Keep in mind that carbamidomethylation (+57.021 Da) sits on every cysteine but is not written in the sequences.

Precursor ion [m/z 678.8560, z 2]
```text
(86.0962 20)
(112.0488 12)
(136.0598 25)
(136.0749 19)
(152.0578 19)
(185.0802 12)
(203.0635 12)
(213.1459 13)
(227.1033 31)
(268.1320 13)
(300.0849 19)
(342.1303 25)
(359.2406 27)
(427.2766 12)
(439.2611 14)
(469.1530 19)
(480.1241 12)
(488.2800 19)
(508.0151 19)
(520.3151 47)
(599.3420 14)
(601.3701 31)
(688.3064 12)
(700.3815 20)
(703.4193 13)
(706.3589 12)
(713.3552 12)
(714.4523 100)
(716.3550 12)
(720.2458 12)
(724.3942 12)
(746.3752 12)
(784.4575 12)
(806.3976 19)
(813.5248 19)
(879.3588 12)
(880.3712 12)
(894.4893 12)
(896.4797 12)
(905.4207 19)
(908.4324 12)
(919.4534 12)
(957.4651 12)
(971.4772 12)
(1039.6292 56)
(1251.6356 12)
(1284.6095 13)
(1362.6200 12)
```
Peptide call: DSDPEVLLEAIR - 99%
Calculated monoisotopic mass: 1355.6933 Da
Mass error: +3.1 ppm
Explained intensity: 41%
Protein match: Nitrate/nitrite response regulator protein NarP (narP, P31802)
Residues: 110-121
Organism: Escherichia coli
Precursor neutral mass: 1355.697 Da
Order not shown by the fragments: D1-S2, P4-E5, A10-R12
Assignments: imm. L/I 86.0962; b2 203.0635; b3-H2O 300.0849; int. DPE 342.1303; y3 359.2406; y4 488.2800; y9²⁺ 520.3151; y5 601.3701; y6 714.4523; y7 813.5248; y9 1039.6292

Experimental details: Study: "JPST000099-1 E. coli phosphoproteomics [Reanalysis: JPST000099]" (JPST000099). The sample is from Escherichia coli. Proteins were subjected to digestion with trypsin. Data were collected on TripleTOF 5600.